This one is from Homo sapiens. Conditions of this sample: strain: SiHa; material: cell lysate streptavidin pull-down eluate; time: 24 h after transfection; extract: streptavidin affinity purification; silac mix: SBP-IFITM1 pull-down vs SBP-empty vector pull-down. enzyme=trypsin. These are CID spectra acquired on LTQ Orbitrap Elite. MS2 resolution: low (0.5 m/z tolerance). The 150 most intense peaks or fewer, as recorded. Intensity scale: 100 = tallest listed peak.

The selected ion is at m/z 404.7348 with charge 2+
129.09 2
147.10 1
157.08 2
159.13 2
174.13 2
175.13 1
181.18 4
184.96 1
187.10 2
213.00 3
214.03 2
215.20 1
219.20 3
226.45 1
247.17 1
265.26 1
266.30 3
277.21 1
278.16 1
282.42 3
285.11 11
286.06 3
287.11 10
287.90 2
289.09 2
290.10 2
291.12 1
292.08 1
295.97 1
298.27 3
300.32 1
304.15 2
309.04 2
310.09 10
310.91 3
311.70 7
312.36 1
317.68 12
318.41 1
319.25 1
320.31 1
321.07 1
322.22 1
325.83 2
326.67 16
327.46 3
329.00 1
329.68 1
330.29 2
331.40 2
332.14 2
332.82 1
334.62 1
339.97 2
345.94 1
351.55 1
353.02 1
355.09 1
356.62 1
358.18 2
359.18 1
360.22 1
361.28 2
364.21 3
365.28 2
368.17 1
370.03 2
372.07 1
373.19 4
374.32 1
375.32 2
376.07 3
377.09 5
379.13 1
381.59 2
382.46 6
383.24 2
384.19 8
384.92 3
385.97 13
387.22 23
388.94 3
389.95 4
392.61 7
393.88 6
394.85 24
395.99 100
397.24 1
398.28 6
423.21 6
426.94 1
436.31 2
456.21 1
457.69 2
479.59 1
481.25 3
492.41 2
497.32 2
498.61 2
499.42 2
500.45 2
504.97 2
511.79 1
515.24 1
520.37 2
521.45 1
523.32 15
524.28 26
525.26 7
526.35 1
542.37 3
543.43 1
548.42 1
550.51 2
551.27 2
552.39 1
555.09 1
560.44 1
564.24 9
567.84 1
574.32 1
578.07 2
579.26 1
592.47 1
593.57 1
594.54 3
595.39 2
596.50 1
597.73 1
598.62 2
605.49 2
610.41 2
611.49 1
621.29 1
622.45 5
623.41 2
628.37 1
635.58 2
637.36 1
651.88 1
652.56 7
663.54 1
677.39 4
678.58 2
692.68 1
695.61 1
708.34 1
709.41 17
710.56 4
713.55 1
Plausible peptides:
1. VGQTIER[+6.0201] - very high, 99%
Modified residues: a heavy SILAC label on R7
Share of listed intensity explained: 40%
Bond coverage: 6 of 6
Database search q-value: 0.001
Protein: Heterogeneous nuclear ribonucleoprotein M (HNRNPM, P52272)
Position in protein: 504-510
Taxon: Homo sapiens
Peak assignments: 157.08: b_2, 181.18: y_1, 285.11: b_3, 310.09: y_2, 317.68: y_5-H2O++, 326.67: y_5++, 385.97: b_4, 395.99: precursor-H2O++, 423.21: y_3, 481.25: b_5-H2O, 524.28: y_4, 525.26: y_4 isotope, 709.41: y_6, 710.56: y_6 isotope